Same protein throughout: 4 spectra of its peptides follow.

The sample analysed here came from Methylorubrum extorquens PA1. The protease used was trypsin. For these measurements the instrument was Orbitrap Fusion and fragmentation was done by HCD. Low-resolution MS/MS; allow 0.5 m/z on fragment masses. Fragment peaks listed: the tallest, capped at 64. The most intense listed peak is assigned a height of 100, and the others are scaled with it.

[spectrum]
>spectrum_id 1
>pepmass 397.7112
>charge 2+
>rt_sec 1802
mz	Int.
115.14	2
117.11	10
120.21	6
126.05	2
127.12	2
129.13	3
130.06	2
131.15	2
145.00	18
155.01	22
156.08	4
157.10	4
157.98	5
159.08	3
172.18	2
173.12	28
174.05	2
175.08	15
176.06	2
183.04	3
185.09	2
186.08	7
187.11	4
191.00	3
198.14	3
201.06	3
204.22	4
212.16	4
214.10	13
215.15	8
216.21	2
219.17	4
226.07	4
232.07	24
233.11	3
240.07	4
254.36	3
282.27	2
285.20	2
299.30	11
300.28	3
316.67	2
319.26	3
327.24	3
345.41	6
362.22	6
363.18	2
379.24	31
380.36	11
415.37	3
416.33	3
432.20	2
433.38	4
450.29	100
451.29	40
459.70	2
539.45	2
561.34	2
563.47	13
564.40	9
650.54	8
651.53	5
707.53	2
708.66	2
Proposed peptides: {"SGSIAFGR": "99%"}
Peak identities: [(175.08, "y(1)"), (379.24, "y(3)"), (450.29, "y(4)"), (650.54, "y(6)"), (707.53, "y(7)"), (145.00, "b(2)"), (362.22, "y(3)-17"), (127.12, "b(2)-18"), (327.24, "b(4)-18"), (117.11, "a(2)"), (204.22, "a(3)"), (214.10, "b(3)-18 or y(2)-18"), (232.07, "b(3) or y(2)"), (563.47, "y(5) or b(6)"), (120.21, "Imm-F"), (363.18, "y(3)-17 isotope"), (380.36, "y(3) isotope"), (451.29, "y(4) isotope")]

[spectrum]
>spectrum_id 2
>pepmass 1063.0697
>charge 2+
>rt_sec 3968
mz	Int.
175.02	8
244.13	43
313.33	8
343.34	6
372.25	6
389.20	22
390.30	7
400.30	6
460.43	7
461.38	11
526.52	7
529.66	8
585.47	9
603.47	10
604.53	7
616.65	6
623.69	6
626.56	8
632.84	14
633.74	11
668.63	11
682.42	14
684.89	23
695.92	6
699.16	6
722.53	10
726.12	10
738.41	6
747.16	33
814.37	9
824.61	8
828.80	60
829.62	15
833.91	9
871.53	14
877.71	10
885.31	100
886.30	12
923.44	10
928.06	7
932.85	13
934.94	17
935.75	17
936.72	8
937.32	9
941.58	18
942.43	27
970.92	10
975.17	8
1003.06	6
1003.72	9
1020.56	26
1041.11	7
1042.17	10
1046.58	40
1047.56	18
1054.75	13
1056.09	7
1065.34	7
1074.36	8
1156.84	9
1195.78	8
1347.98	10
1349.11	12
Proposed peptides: {"RLTLTPHDGSDAVEYLIPK": "99%"}
Peak identities: [(244.13, "y(2)"), (932.85, "y(8)"), (722.53, "y(13)^2"), (585.47, "b(5)"), (682.42, "b(6)"), (747.16, "b(14)^2"), (828.80, "b(15)^2"), (885.31, "b(16)^2"), (941.58, "b(17)^2"), (616.65, "y(5)-17"), (343.34, "a(3)")]

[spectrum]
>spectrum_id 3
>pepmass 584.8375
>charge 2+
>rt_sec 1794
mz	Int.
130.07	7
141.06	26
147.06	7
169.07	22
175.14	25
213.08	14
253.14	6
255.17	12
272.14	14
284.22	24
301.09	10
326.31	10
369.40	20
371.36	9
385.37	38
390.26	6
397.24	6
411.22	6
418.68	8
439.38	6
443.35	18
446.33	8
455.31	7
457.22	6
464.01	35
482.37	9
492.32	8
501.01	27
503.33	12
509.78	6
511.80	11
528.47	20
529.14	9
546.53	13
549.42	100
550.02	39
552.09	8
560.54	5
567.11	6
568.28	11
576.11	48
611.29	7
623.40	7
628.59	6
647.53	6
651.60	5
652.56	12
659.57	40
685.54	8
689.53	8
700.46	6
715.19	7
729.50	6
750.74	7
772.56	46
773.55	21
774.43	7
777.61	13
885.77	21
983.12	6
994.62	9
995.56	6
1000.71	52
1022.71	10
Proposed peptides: {"APDIIIRNEK": "99%"}
Peak identities: [(147.06, "y(1)"), (390.26, "y(3)"), (546.53, "y(4)"), (659.57, "y(5)"), (772.56, "y(6)"), (885.77, "y(7)"), (443.35, "y(7)^2"), (1000.71, "y(8)"), (501.01, "y(8)^2"), (549.42, "y(9)^2"), (169.07, "b(2)"), (284.22, "b(3)"), (397.24, "b(4)"), (623.40, "b(6)"), (1022.71, "b(9)"), (130.07, "y(1)-17"), (528.47, "y(4)-18"), (492.32, "b(5)-18"), (141.06, "a(2)"), (369.40, "a(4)"), (482.37, "a(5)"), (576.11, "prec-18^2"), (773.55, "y(6) isotope")]

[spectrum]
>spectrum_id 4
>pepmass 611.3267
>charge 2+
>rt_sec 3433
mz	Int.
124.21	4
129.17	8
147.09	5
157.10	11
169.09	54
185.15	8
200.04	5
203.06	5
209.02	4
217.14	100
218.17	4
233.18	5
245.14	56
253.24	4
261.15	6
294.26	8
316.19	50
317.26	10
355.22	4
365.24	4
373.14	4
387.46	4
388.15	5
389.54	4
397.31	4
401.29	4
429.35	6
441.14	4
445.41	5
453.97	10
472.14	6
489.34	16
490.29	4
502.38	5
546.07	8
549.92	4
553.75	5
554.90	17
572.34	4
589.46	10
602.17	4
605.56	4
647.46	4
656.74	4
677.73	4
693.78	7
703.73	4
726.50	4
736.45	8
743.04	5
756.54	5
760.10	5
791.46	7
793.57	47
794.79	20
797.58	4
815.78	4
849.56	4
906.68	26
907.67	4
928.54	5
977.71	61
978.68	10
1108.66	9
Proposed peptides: {"IMALGFSHAFK": "99%"}
Peak identities: [(147.09, "y(1)"), (294.26, "y(2)"), (365.24, "y(3)"), (502.38, "y(4)"), (589.46, "y(5)"), (736.45, "y(6)"), (793.57, "y(7)"), (397.31, "y(7)^2"), (906.68, "y(8)"), (453.97, "y(8)^2"), (977.71, "y(9)"), (489.34, "y(9)^2"), (1108.66, "y(10)"), (554.90, "y(10)^2"), (245.14, "b(2)"), (316.19, "b(3)"), (429.35, "b(4)"), (928.54, "b(9)"), (129.17, "y(1)-18"), (572.34, "y(5)-17"), (217.14, "a(2)"), (401.29, "a(4)"), (907.67, "y(8) isotope"), (978.68, "y(9) isotope")]

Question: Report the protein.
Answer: DNA-directed RNA polymerase subunit beta' (rpoC, A9W8N9).

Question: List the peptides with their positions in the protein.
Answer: APDIIIRNEK (289-298), IMALGFSHAFK (634-644), SGSIAFGR (1162-1169), RLTLTPHDGSDAVEYLIPK (1176-1194).

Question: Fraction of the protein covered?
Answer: The peptides cover 48 of the 1405 residues, i.e. 3%.